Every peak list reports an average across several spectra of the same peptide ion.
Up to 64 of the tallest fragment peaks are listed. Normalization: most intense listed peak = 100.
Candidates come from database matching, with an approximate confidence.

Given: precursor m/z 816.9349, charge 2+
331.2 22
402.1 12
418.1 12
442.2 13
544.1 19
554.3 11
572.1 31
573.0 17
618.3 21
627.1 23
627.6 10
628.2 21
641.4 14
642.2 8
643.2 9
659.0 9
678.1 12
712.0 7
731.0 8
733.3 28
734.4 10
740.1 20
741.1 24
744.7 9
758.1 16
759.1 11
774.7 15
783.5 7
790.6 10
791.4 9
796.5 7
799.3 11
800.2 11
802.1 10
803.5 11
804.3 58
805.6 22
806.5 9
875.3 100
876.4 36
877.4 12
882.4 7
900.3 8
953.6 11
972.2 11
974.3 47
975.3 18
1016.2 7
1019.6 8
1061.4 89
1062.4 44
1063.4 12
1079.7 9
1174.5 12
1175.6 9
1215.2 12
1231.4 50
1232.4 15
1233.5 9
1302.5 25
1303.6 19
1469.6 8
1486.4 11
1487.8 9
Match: C[Carbamidomethyl]GIAGLSVAADSLSAIK (confident)
Mods: carbamidomethylation on C1
Molecular formula: C69H121N19O24S
Matched intensity: 64%
Source protein: Formate acetyltransferase 1 (pflB, P09373)
Assigned peaks: 331.2 -> y3, 418.1 -> y4, 618.3 -> y6, 733.3 -> y7, 804.3 -> y8, 875.3 -> y9, 974.3 -> y10, 1061.4 -> y11, 1174.5 -> y12, 1231.4 -> y13, 402.1 -> b4, 572.1 -> b6, 659.0 -> b7, 758.1 -> b8, 900.3 -> b10, 1486.4 -> b16, 554.3 -> b6-H2O, 740.1 -> b8-H2O, 882.4 -> b10-H2O, 1469.6 -> b16-NH3, 544.1 -> a6, 1302.5 -> b14 or y14, 734.4 -> y7 13C, 876.4 -> y9 13C, 975.3 -> y10 13C, 1062.4 -> y11 13C, 1175.6 -> y12 13C, 1232.4 -> y13 13C

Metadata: The sample analysed here came from Escherichia coli. The data were collected using CID fragmentation. Fragment masses are of low resolution, good to about 0.5 m/z.